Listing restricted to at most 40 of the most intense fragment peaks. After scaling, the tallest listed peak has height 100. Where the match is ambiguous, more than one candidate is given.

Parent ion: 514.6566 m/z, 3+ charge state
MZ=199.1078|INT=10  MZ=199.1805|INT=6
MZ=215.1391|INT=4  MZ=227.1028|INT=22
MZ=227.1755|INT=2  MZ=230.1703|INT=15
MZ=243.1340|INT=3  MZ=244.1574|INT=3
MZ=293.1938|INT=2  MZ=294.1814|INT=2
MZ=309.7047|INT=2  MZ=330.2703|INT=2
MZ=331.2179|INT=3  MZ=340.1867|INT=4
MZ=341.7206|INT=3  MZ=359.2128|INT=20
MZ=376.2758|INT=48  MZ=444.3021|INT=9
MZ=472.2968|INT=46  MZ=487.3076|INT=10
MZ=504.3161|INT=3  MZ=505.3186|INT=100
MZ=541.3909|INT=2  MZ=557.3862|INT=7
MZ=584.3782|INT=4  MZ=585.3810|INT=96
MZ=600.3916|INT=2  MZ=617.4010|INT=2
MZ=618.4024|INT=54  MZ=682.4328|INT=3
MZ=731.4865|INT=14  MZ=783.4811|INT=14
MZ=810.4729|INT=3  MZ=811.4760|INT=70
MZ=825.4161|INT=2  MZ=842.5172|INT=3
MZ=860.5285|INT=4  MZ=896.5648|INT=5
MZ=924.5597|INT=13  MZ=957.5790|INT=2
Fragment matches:
376.2758 y1 +K(tmt)
505.3186 y2 +E
618.4024 y3 +L
309.7047 y3^2
731.4865 y4 +L
860.5285 y5 +E
957.5790 y6 +P
359.2128 b1 +(tmt)-E
472.2968 b2 +I
585.3810 b3 +L
682.4328 b4 +P
811.4760 b5 +E
924.5597 b6 +L
487.3076 y2-18
244.1574 y2-18^2
600.3916 y3-18
842.5172 y5-18
331.2179 a1
444.3021 a2
557.3862 a3
783.4811 a5
896.5648 a6
199.1078 internal PE-28
199.1805 internal IL-28
215.1391 internal EL-28
227.1028 internal PE
227.1755 internal IL
243.1340 internal EL
340.1867 internal LPE
230.1703 cleaved tag
ID: (tmt)-EILPELLEK(tmt) (0.99)
Modifications: a TMT 6/10/11-plex tag on the N-terminus and a TMT 6/10/11-plex tag on K9
Molecular formula: C66[13C]8H126N12[15N]2O20
Theoretical neutral mass: 1540.9482 Da
Precursor error: -0.1 ppm
Share of listed intensity explained: 96%
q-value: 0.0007
Neutral mass: 1540.948 Da

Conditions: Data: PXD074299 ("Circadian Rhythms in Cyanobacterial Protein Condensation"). The sample analysed here came from Synechococcus elongatus PCC 7942 = FACHB-805. Recorded for this sample: strain: PCC 7942; time: dawn; extract: soluble supernatant fraction. Proteolysis was carried out with trypsin. Instrument used: Orbitrap Fusion Lumos. Fragmentation used: HCD.